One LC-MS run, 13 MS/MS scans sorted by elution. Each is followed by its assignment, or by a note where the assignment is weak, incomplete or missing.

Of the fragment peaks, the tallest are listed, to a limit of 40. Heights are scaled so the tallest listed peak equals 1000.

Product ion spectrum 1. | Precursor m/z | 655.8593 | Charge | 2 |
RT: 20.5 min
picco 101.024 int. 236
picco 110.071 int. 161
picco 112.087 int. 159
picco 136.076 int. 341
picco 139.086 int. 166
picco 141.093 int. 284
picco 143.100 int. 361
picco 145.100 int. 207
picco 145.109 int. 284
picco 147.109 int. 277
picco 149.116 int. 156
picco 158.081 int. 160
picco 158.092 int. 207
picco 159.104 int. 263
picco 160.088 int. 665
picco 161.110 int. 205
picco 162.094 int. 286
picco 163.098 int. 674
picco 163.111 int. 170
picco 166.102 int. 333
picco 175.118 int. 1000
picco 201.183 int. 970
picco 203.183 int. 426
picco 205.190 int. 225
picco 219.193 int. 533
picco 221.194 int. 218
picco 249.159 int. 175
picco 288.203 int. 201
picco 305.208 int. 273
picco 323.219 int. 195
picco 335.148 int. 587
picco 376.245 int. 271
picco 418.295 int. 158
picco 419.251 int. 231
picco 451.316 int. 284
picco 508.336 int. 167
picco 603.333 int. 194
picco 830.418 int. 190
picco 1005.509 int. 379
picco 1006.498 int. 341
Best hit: [+304.2054]-NTTWTINR at M+1
Probability correct: 35%
Competing matches: anything else 65%
Annotated peaks:
m/z 175.118: y1
m/z 419.251: b1
m/z 158.092: y1-NH3
m/z 603.333: b3-H2O
m/z 112.087: imm. R-NH3

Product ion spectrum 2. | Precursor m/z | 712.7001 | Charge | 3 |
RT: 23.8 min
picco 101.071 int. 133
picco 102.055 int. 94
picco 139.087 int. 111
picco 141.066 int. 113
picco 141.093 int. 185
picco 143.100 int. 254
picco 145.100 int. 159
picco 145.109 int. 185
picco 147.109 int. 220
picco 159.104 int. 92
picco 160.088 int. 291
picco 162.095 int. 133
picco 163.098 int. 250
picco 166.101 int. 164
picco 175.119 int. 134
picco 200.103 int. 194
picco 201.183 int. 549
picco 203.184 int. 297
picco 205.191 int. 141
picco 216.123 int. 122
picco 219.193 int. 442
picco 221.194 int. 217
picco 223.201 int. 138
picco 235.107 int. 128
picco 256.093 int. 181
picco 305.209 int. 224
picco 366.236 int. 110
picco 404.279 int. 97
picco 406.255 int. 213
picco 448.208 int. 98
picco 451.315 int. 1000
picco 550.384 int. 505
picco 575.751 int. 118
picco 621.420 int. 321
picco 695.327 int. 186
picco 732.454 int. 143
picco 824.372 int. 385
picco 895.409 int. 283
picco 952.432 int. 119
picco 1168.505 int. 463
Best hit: [+304.2054]-TC[+57.0215]EEAGTDFAQAVK[+304.2054] at M+1
Probability correct: 99%
Annotated peaks:
m/z 451.315: y1
m/z 550.384: y2
m/z 621.420: y3
m/z 406.255: b1
m/z 695.327: b3
m/z 824.372: b4
m/z 895.409: b5
m/z 952.432: b6
m/z 1168.505: b8
m/z 732.454: y4-NH3
m/z 101.071: imm. Q
m/z 102.055: imm. E
m/z 305.209: tag ion

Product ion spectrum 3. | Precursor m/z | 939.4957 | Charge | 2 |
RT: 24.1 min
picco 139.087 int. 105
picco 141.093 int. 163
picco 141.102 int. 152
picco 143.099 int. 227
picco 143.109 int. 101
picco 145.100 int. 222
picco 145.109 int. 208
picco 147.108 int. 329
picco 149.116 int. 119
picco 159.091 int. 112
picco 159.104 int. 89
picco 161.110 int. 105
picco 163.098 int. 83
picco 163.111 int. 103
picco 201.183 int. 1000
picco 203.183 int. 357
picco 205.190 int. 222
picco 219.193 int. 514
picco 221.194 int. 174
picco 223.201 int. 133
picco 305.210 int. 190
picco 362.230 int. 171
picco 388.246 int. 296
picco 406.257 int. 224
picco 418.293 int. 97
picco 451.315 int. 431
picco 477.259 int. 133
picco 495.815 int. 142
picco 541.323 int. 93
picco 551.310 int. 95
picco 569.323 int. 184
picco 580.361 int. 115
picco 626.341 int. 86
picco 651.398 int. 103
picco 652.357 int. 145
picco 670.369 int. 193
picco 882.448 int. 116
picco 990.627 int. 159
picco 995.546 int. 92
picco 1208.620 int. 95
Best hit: [+304.2054]-GN[+0.9840]LSAAAGFGM[+15.9949]EK[+304.2054]
Probability correct: 40%
Competing matches: anything else 60%
Annotated peaks:
m/z 451.315: y1
m/z 580.361: y2
m/z 362.230: b1
m/z 477.259: b2
m/z 995.546: y7-CH4SO

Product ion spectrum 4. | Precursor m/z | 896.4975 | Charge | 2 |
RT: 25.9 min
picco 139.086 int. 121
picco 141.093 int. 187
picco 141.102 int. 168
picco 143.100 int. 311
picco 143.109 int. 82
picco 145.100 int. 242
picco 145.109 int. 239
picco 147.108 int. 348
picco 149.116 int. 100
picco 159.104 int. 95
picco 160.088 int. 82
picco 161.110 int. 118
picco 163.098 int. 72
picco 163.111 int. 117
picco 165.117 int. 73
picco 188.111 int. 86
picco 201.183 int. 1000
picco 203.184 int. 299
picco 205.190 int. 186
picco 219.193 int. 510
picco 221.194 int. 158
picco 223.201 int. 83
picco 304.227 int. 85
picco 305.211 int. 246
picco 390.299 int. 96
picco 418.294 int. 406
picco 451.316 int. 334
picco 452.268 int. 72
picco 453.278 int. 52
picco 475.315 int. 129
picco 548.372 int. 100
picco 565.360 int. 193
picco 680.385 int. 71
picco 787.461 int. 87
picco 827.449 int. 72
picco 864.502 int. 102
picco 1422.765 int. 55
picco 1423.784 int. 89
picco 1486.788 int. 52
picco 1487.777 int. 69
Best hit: [+304.2054]-LGM[+15.9949]TQIFDNK[+304.2054] at M+1
Probability correct: 98%
Annotated peaks:
m/z 451.316: y1
m/z 565.360: y2
m/z 680.385: y3
m/z 827.449: y4
m/z 418.294: b1
m/z 475.315: b2
m/z 787.461: b5-CH4SO
m/z 390.299: a1
m/z 305.211: tag ion

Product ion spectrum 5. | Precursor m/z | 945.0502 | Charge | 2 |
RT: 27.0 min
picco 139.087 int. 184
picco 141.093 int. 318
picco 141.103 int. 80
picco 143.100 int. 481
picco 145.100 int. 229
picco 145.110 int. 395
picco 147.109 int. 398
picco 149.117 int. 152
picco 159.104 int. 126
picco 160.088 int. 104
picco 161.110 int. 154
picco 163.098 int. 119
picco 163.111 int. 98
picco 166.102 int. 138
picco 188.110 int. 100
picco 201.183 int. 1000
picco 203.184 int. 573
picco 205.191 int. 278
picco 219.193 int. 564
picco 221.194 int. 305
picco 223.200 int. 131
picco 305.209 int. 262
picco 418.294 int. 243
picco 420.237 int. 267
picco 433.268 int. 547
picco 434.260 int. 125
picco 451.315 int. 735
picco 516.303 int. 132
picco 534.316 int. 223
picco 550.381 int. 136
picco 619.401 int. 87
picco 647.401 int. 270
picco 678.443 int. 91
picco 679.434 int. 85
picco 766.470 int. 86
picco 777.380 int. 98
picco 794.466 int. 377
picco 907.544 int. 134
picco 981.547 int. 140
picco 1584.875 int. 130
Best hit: [+304.2054]-QTLFISSEGAVK[+304.2054] at M+1
Probability correct: 99%
Annotated peaks:
m/z 451.315: y1
m/z 550.381: y2
m/z 678.443: y4
m/z 981.547: y7
m/z 433.268: b1
m/z 534.316: b2
m/z 647.401: b3
m/z 794.466: b4
m/z 907.544: b5
m/z 516.303: b2-H2O
m/z 619.401: a3
m/z 766.470: a4
m/z 305.209: tag ion

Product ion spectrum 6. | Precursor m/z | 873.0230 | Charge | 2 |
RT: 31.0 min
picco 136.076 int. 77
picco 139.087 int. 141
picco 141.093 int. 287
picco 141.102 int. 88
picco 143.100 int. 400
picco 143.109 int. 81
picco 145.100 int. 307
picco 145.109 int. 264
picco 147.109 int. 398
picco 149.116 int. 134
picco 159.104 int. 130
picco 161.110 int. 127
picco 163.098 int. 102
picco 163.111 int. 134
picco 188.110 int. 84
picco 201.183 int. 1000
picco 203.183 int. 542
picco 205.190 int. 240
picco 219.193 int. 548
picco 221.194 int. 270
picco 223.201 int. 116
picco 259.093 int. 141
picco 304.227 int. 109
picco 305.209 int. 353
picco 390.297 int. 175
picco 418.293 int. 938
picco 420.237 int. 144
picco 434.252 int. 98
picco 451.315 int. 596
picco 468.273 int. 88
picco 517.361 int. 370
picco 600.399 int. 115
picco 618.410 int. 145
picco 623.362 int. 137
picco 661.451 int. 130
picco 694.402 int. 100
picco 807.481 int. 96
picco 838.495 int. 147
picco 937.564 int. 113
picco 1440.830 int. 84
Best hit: [+304.2054]-LVTYGVLAGDK[+304.2054] at M+1
Probability correct: 99%
Annotated peaks:
m/z 451.315: y1
m/z 623.362: y3
m/z 694.402: y4
m/z 807.481: y5
m/z 418.293: b1
m/z 517.361: b2
m/z 618.410: b3
m/z 838.495: b5
m/z 937.564: b6
m/z 600.399: b3-H2O
m/z 390.297: a1
m/z 136.076: imm. Y
m/z 305.209: tag ion

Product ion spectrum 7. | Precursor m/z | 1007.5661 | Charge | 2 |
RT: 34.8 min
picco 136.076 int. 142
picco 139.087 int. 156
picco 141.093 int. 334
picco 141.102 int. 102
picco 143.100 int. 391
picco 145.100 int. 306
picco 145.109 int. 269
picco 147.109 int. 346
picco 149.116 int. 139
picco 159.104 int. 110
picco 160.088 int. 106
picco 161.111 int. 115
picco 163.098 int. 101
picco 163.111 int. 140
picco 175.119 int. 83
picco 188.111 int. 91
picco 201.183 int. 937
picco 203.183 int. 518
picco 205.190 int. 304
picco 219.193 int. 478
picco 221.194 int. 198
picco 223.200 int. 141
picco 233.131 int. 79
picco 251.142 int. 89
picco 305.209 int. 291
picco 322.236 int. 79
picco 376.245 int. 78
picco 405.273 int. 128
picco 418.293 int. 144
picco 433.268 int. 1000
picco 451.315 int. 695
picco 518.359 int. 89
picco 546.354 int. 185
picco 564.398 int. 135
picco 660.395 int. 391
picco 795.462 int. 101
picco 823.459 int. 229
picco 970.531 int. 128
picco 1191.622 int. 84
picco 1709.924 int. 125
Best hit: [+304.2054]-QLNYFGTSSFIK[+304.2054] at M+1
Probability correct: 99%
Annotated peaks:
m/z 451.315: y1
m/z 564.398: y2
m/z 433.268: b1
m/z 546.354: b2
m/z 660.395: b3
m/z 823.459: b4
m/z 970.531: b5
m/z 405.273: a1
m/z 518.359: a2
m/z 795.462: a4
m/z 136.076: imm. Y
m/z 305.209: tag ion

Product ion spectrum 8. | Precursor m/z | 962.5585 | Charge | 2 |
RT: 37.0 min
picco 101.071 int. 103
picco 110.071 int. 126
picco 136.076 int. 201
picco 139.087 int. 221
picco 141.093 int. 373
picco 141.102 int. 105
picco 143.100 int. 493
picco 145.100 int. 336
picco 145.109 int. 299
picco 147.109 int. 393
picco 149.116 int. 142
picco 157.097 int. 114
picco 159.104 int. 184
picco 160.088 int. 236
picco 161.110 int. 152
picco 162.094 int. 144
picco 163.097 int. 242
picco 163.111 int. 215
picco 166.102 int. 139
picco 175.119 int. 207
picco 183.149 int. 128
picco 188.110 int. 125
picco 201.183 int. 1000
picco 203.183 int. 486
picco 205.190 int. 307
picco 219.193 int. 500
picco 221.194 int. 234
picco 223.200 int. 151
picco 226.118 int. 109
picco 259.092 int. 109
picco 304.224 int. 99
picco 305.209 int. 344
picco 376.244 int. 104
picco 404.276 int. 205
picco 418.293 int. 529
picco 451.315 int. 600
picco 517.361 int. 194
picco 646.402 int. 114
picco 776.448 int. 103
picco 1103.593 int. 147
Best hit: unknown

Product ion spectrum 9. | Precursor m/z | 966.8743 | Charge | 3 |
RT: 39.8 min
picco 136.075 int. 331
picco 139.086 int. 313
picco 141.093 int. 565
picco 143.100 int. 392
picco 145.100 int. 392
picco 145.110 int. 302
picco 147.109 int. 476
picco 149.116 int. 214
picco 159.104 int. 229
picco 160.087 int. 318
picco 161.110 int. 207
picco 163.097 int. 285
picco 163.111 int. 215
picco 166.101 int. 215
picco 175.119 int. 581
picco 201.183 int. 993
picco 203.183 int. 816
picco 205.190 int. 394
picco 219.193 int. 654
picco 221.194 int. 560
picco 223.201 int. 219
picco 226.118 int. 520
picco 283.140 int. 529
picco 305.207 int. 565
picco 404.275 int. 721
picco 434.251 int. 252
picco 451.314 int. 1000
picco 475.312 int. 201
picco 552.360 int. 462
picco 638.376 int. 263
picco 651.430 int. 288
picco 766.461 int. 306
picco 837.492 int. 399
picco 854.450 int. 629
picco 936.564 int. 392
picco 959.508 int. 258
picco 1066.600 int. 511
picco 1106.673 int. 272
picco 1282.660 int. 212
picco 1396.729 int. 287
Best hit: [+304.2054]-VAYTDLVTDNPQGLGIVADVTK[+304.2054] at M+1
Probability correct: 98%
Annotated peaks:
m/z 451.314: y1
m/z 552.360: y2
m/z 651.430: y3
m/z 766.461: y4
m/z 837.492: y5
m/z 936.564: y6
m/z 1106.673: y8
m/z 404.275: b1
m/z 475.312: b2
m/z 638.376: b3
m/z 854.450: b5
m/z 1066.600: b7
m/z 1282.660: b9
m/z 1396.729: b10
m/z 283.140: internal PQG
m/z 136.075: imm. Y

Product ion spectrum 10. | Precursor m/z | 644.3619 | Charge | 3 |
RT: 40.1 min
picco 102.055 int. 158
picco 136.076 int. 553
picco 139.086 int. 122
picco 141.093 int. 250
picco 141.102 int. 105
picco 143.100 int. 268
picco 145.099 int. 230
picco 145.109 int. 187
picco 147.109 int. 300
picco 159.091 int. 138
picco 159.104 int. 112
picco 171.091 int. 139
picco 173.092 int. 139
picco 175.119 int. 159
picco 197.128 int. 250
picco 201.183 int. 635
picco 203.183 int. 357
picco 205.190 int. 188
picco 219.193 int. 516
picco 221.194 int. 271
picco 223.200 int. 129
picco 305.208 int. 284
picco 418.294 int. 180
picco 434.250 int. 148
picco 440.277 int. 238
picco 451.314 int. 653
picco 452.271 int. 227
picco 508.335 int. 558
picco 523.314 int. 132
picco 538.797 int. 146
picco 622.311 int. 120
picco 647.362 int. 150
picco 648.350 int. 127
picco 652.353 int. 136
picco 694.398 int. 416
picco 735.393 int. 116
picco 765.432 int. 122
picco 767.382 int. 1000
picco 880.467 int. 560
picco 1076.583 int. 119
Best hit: [+304.2054]-FAEDILTAAGEGK[+304.2054] at M+1
Probability correct: 99%
Annotated peaks:
m/z 451.314: y1
m/z 508.335: y2
m/z 694.398: y4
m/z 765.432: y5
m/z 523.314: b2
m/z 652.353: b3
m/z 767.382: b4
m/z 880.467: b5
m/z 1076.583: b7-H2O
m/z 102.055: imm. E
m/z 305.208: tag ion

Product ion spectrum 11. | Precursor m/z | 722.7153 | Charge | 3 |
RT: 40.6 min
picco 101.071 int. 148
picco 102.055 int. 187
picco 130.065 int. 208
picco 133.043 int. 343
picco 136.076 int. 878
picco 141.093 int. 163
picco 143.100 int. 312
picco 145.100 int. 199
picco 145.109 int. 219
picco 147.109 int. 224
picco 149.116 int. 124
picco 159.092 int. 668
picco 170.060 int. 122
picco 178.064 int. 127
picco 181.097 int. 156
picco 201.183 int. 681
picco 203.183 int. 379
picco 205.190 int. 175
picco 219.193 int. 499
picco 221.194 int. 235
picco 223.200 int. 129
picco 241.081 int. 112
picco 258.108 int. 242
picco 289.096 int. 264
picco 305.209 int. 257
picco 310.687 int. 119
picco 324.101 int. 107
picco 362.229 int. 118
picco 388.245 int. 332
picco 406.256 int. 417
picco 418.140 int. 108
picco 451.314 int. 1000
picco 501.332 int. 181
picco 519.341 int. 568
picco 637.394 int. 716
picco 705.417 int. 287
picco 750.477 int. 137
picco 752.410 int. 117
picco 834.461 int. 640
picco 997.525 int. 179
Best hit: [+304.2054]-TIWEYC[+57.0215]QEIWK[+304.2054] at M+2
Probability correct: 95%
Annotated peaks:
m/z 451.314: y1
m/z 637.394: y2
m/z 750.477: y3
m/z 406.256: b1
m/z 519.341: b2
m/z 705.417: b3
m/z 834.461: b4
m/z 997.525: b5
m/z 310.687: y2-NH3 2+
m/z 501.332: b2-H2O
m/z 258.108: internal QE
m/z 289.096: internal C[+57.0215]Q
m/z 324.101: internal YC[+57.0215]
m/z 101.071: imm. Q
m/z 102.055: imm. E
m/z 133.043: imm. C(cam)
m/z 136.076: imm. Y
m/z 159.092: imm. W
m/z 305.209: tag ion

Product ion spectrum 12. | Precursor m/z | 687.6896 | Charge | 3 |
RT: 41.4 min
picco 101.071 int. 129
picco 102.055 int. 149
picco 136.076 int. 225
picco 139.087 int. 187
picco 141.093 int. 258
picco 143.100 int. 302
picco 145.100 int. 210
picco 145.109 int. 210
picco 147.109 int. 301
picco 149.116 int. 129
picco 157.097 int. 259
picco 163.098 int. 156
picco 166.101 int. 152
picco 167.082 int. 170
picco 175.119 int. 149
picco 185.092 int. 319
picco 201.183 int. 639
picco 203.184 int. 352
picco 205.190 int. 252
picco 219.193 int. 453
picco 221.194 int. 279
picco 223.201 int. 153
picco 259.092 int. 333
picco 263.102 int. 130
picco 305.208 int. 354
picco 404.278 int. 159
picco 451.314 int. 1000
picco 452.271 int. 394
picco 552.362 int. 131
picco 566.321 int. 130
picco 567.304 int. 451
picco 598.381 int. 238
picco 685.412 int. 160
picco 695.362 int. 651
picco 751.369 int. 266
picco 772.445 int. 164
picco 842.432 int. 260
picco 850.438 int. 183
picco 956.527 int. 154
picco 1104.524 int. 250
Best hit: [+304.2054]-FN[+0.9840]QFFDPSSSFK[+304.2054] at M+1
Probability correct: 80%
Competing matches: [+304.2054]-FNQ[+0.9840]FFDPSSSFK[+304.2054] at M+1 10%
Annotated peaks, taking the likeliest candidate:
m/z 451.314: y1
m/z 598.381: y2
m/z 685.412: y3
m/z 772.445: y4
m/z 956.527: y6
m/z 567.304: b2
m/z 695.362: b3
m/z 842.432: b4
m/z 1104.524: b6
m/z 101.071: imm. Q
m/z 305.208: tag ion

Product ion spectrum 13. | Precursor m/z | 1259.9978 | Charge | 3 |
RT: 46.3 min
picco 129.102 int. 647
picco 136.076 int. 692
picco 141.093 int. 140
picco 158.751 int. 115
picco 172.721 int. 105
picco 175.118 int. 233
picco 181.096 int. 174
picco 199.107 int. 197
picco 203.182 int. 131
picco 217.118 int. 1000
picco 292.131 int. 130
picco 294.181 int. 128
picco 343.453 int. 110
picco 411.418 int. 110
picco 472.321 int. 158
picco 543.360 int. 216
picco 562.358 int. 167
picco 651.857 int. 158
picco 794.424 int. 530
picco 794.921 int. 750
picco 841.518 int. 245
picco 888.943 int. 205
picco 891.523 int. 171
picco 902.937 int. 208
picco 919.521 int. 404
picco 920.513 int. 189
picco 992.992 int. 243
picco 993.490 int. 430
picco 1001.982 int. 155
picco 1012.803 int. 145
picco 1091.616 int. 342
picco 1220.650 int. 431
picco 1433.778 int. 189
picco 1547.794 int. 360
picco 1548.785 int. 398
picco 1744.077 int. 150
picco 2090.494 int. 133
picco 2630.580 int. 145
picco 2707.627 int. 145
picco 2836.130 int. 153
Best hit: [+304.2054]-TRPPYPAQSGLDGC[+57.0215]PTLINNVESYANIAAIIR at M+2
Probability correct: 80%
Competing matches: [+304.2054]-TRPPYPAQSGLDGC[+57.0215]PTLIN[+0.9840]NVESYANIAAIIR at M+1 10%
Annotated peaks, taking the likeliest candidate:
m/z 175.118: y1
m/z 472.321: y4
m/z 543.360: y5
m/z 841.518: y8
m/z 1091.616: y10
m/z 1220.650: y11
m/z 1433.778: y13
m/z 1547.794: y14
m/z 562.358: b2
m/z 919.521: b5
m/z 651.857: b9 2+
m/z 794.424: b12 2+
m/z 902.937: b14 2+
m/z 1001.982: b16 2+
m/z 992.992: b16-H2O 2+
m/z 993.490: b16-NH3 2+
m/z 181.096: internal PT-H2O
m/z 199.107: internal PT
m/z 136.076: imm. Y
m/z 794.921: b12 2+ iso1
m/z 1548.785: y14 iso1

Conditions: Source species: Microcystis aeruginosa. Sample details: strain: FACHB-905; material: cells; medium: BG-11 with varied phosphorus; time: 7 days; mixed conditions: phosphorus 5.4 mg/L (2 replicates), 0.054 mg/L (3 replicates), 0 mg/L (3 replicates); fraction: SCX fraction 6. Proteins were proteolysed with trypsin. Acquisition: HCD on Q Exactive HF.